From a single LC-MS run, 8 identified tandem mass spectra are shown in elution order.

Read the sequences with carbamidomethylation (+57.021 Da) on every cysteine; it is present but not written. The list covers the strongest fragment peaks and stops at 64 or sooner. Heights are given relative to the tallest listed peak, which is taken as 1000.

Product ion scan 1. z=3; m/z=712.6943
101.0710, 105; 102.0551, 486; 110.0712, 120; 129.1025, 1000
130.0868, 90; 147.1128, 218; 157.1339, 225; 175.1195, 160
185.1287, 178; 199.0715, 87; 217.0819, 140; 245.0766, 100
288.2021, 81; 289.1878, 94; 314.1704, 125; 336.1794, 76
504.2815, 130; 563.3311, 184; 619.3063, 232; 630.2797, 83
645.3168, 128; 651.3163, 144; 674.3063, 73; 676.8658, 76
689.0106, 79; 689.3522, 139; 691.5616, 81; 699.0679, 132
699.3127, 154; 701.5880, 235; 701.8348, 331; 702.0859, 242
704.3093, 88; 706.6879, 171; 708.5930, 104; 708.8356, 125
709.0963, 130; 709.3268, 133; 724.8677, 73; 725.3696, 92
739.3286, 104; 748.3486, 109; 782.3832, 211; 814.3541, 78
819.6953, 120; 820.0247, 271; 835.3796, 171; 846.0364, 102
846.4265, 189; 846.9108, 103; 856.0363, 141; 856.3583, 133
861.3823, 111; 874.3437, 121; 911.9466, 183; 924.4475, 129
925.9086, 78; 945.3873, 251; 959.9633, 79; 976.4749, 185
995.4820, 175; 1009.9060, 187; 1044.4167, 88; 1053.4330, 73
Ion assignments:
| m/z | ion |
|---|---|
| 147.1128 | y1 +K |
| 289.1878 | y3 +AA |
| 689.3522 | y13^2 |
| 724.8677 | y14^2 +A |
| 782.3832 | y15^2 +D |
| 846.4265 | y16^2 +K |
| 911.9466 | y17^2 +M |
| 976.4749 | y18^2 +E |
| 651.3163 | y18^3 |
| 689.0106 | y19^3 +L |
| 185.1287 | b2 +AL |
| 314.1704 | b3 +E |
| 924.4475 | b17^2 |
| 959.9633 | b18^2 +A |
| 995.4820 | b19^2 +A |
| 129.1025 | y1-18 |
| 130.0868 | y1-17 |
| 645.3168 | y12-17^2 |
| 157.1339 | a2 |
| 706.6879 | precursor-18^3 |
| 102.0551 | E immonium |
| 725.3696 | y14^2 13C |
Leading candidate: ALEMKDAAKDRTAETTDAAK (0.90)
Modifications: none
Cleavages seen: 10 of 19

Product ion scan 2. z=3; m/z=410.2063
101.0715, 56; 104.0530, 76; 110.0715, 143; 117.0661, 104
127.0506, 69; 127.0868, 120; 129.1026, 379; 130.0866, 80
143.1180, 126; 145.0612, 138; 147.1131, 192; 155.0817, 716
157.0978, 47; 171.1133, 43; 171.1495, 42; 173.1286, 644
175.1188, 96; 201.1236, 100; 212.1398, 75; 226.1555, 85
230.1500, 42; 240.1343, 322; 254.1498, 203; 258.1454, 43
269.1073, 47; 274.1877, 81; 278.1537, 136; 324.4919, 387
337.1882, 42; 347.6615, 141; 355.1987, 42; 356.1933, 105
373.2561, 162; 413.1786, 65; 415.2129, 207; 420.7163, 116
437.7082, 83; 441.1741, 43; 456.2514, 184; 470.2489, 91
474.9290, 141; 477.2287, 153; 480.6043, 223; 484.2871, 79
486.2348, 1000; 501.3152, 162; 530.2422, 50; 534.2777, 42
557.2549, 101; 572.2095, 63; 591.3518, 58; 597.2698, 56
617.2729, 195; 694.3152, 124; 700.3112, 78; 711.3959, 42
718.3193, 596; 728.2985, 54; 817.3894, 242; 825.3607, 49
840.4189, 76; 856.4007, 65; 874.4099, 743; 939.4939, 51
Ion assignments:
| m/z | ion |
|---|---|
| 147.1131 | y1 +K |
| 278.1537 | y2 +M |
| 415.2129 | y3 +H |
| 530.2422 | y4 +D |
| 617.2729 | y5 +S |
| 718.3193 | y6 +T |
| 817.3894 | y7 +V |
| 874.4099 | y8 +G |
| 437.7082 | y8^2 |
| 486.2348 | y9^2 +P |
| 324.4919 | y9^3 |
| 145.0612 | b2 +GS |
| 258.1454 | b3 +I |
| 355.1987 | b4 +P |
| 129.1026 | y1-18 |
| 130.0866 | y1-17 |
| 700.3112 | y6-18 |
| 856.4007 | y8-18 |
| 477.2287 | y9-18^2 |
| 127.0506 | b2-18 |
| 240.1343 | b3-18 |
| 337.1882 | b4-18 |
| 117.0661 | a2 |
| 230.1500 | a3 |
| 127.0868 | internal PG-28 |
| 155.0817 | internal PG |
| 157.0978 | internal GV |
| 173.1286 | internal SI-28 |
| 201.1236 | internal SI |
| 254.1498 | internal PGV |
| 269.1073 | internal HM |
| 441.1741 | internal TSDH |
| 557.2549 | internal PGVTSD |
| 104.0530 | M immonium |
| 110.0715 | H immonium |
Leading candidate: GSIPGVTSDHMK (0.99)
Modifications: none
Cleavages seen: 10 of 11

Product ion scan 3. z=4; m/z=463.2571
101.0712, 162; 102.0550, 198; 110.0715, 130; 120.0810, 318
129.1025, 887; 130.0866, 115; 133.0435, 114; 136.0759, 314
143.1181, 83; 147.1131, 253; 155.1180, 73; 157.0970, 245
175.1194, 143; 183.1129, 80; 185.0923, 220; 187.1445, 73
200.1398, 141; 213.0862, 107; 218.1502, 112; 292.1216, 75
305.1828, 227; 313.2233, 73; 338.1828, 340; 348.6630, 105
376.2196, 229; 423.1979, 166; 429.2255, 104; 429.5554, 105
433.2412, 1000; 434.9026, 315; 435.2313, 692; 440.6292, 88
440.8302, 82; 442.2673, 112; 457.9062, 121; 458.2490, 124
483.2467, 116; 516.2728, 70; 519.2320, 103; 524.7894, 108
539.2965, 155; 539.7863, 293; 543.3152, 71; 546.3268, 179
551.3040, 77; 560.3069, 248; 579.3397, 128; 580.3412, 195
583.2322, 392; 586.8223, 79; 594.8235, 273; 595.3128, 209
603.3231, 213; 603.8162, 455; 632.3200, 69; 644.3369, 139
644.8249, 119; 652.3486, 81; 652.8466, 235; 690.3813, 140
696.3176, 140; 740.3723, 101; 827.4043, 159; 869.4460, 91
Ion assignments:
| m/z | ion |
|---|---|
| 147.1131 | y1 +K |
| 218.1502 | y2 +A |
| 305.1828 | y3 +S |
| 376.2196 | y4 +A |
| 433.2412 | y5 +G |
| 546.3268 | y6 +I |
| 200.1398 | b2 +KA |
| 313.2233 | b3 +I |
| 442.2673 | b4 +E |
| 543.3152 | b5 +T |
| 690.3813 | b6 +F |
| 524.7894 | b9^2 +KET |
| 560.3069 | b10^2 +A |
| 652.8466 | b12^2 +AN |
| 129.1025 | y1-18 |
| 130.0866 | y1-17 |
| 183.1129 | b2-17 |
| 516.2728 | b9-17^2 |
| 551.3040 | b10-18^2 |
| 586.8223 | b11-18^2 |
| 644.3369 | b12-17^2 |
| 102.0550 | E immonium |
| 120.0810 | F immonium |
Leading candidate: KAIETFKETAANIGASAK (0.99)
Modifications: none
Cleavages seen: 13 of 17

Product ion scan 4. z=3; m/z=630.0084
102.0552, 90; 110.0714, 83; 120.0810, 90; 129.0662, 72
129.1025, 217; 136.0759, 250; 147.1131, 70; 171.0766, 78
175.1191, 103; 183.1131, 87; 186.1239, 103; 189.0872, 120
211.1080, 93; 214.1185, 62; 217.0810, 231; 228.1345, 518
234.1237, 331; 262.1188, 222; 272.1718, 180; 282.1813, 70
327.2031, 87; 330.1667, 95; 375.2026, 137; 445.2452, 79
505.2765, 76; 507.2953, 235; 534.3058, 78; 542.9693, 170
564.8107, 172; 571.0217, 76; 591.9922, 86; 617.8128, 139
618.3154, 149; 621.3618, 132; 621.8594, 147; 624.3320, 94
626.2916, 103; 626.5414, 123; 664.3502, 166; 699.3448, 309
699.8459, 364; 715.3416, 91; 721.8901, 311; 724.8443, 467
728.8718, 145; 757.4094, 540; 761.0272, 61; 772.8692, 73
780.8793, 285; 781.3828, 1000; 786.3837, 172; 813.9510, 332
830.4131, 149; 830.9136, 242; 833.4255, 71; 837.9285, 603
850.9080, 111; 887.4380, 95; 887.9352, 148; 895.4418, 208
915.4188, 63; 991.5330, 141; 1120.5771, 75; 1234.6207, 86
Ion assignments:
| m/z | ion |
|---|---|
| 175.1191 | y1 +R |
| 507.2953 | y8^2 |
| 564.8107 | y9^2 +D |
| 721.8901 | y12^2 +GEK |
| 757.4094 | y13^2 +A |
| 505.2765 | y13^3 |
| 813.9510 | y14^2 +L |
| 542.9693 | y14^3 |
| 591.9922 | y15^3 +F |
| 262.1188 | b2 +NF |
| 375.2026 | b3 +L |
| 234.1237 | a2 |
| 624.3320 | precursor-17^3 |
| 102.0552 | E immonium |
| 120.0810 | F immonium |
Leading candidate: NFLAGEKDNVVRQIER (0.90)
Modifications: none
Cleavages seen: 7 of 15

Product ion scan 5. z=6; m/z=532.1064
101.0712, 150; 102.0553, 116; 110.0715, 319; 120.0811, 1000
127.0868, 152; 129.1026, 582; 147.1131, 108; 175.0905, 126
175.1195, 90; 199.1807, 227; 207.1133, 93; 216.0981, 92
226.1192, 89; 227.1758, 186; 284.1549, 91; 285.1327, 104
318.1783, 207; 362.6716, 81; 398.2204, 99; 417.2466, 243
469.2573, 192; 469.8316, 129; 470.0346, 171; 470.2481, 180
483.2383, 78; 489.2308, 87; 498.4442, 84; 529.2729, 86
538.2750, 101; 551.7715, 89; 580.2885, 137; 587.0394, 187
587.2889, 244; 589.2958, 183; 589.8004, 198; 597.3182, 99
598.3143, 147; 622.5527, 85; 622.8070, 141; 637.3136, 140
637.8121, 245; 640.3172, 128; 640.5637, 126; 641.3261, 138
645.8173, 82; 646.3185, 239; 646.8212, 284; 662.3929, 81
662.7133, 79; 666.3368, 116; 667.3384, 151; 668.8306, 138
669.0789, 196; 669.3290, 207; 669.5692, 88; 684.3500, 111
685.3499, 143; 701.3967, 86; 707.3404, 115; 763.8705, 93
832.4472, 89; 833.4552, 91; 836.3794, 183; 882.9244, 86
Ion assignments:
| m/z | ion |
|---|---|
| 147.1131 | y1 +K |
| 318.1783 | y3 +GN |
| 417.2466 | y4 +V |
| 701.3967 | y7 +ANV |
| 362.6716 | b6^2 |
| 483.2383 | b9^2 +LGA |
| 551.7715 | b10^2 +H |
| 489.2308 | b13^3 +FES |
| 882.9244 | b16^2 +LAD |
| 129.1026 | y1-18 |
| 589.8004 | y12-18^2 |
| 529.2729 | precursor-17^6 |
| 102.0553 | E immonium |
| 110.0715 | H immonium |
| 120.0811 | F immonium |
Leading candidate: ARETHELGAHFESLADKVTDHAAANVVGNK (0.90)
Modifications: none
Cleavages seen: 9 of 29
Likely co-fragmented peptide: HFLAQSFNTNEDTAEKLR, charge 4, m/z 531.02; its peaks: y1 175.1195, b2 285.1327, b3 398.2204, b4 469.2573, b5 597.3182, b6 684.3500

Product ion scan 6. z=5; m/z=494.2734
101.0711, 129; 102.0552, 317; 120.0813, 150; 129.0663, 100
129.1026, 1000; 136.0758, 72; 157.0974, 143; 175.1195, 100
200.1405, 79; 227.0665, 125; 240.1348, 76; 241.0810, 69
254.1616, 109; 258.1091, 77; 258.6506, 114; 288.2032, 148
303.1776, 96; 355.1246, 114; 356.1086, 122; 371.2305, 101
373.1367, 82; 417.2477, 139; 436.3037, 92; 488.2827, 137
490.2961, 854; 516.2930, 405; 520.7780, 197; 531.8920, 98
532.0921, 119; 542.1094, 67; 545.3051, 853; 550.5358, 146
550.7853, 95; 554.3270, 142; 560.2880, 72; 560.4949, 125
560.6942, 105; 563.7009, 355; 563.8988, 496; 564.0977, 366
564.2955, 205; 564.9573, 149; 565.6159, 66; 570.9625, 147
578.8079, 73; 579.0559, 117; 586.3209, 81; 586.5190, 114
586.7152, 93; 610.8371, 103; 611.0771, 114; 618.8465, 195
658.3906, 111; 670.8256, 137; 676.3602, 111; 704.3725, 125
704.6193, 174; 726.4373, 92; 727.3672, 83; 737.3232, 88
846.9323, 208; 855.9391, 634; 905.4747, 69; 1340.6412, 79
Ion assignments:
| m/z | ion |
|---|---|
| 175.1195 | y1 +R |
| 288.2032 | y2 +L |
| 417.2477 | y3 +E |
| 488.2827 | y4 +A |
| 545.3051 | y5 +G |
| 658.3906 | y6 +I |
| 371.2305 | b3 +EKL |
| 855.9391 | b16^2 |
| 570.9625 | b16^3 |
| 905.4747 | b17^2 +V |
| 240.1348 | b2-18 |
| 846.9323 | b16-18^2 |
| 102.0552 | a1 |
| 258.1091 | internal AEG |
| 373.1367 | internal DAEG |
Leading candidate: EKLPADKAVTREDAEGVIGAELR (0.90)
Modifications: none
Cleavages seen: 8 of 22

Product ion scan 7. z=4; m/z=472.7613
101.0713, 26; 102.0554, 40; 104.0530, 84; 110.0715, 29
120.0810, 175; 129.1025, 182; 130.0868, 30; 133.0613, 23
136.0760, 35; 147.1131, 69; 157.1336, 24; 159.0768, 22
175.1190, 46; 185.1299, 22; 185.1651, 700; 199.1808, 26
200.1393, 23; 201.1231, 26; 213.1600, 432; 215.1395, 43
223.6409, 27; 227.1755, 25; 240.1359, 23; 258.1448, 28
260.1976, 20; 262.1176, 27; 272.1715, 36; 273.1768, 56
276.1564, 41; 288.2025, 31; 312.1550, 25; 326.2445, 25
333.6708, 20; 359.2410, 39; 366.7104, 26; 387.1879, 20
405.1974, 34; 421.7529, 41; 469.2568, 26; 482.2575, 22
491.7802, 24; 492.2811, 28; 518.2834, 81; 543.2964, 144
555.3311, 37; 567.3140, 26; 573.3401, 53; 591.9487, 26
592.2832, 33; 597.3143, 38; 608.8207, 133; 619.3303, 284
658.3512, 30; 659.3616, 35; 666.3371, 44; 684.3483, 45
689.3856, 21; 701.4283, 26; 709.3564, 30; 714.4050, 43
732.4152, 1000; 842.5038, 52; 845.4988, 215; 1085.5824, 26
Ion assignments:
| m/z | ion |
|---|---|
| 147.1131 | y1 +K |
| 260.1976 | y2 +L |
| 842.5038 | y7 |
| 421.7529 | y7^2 |
| 1085.5824 | y10 +GGE |
| 543.2964 | y10^2 |
| 608.8207 | y11^2 +M |
| 658.3512 | y12^2 +V |
| 573.3401 | b5 |
| 129.1025 | y1-18 |
| 130.0868 | y1-17 |
| 555.3311 | b5-18 |
| 102.0554 | E immonium |
| 104.0530 | M immonium |
| 120.0810 | F immonium |
Leading candidate: FKTPVVMGGEPDKEILK (0.90)
Modifications: none
Cleavages seen: 6 of 16

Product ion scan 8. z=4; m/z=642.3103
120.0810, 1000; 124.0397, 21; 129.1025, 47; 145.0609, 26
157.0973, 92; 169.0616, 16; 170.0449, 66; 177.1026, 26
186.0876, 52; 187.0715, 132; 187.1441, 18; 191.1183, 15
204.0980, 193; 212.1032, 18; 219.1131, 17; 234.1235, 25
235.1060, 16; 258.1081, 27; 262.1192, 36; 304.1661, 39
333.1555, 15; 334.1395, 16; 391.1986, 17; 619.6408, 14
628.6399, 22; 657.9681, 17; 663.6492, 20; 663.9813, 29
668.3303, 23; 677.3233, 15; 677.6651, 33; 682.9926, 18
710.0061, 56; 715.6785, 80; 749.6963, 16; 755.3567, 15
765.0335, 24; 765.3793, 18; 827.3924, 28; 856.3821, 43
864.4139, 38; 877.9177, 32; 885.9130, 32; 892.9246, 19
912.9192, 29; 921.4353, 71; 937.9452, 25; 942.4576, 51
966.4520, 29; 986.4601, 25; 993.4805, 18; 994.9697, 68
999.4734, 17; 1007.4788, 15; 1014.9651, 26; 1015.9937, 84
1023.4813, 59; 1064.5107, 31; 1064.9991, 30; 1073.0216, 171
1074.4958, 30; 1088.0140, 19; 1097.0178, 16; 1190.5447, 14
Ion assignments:
| m/z | ion |
|---|---|
| 204.0980 | y2 +NA |
| 157.0973 | b2 +VG |
| 304.1661 | b3 +F |
| 391.1986 | b4 +S |
| 885.9130 | b17^2 |
| 942.4576 | b18^2 +L |
| 628.6399 | b18^3 |
| 1015.9937 | b19^2 +F |
| 677.6651 | b19^3 |
| 1073.0216 | b20^2 +N |
| 715.6785 | b20^3 |
| 186.0876 | y2-18 |
| 187.0715 | y2-17 |
| 258.1081 | y3-17 |
| 1007.4788 | b19-17^2 |
| 1064.5107 | b20-17^2 |
| 129.1025 | a2 |
| 191.1183 | internal FA-28 |
| 219.1131 | internal FA |
| 234.1235 | internal FN-28 |
| 235.1060 | internal FS |
| 262.1192 | internal FN |
| 333.1555 | internal NFA |
| 120.0810 | F immonium |
Leading candidate: VGFSTSSLHSHGVKCADLFNFANA (0.90)
Modifications: only the fixed ones
Cleavages seen: 8 of 23

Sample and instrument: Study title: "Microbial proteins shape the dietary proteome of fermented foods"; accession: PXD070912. Metaproteomic survey of 17 fermented foods, each analysed in triplicate, to measure how much microbial protein contributes to the food proteome. This subset holds three tempeh runs. The sample: material: tempeh; extract: SDS lysate, S-Trap tryptic peptides. Protease: trypsin. Fragmentation: HCD; instrument: Orbitrap Exploris 480.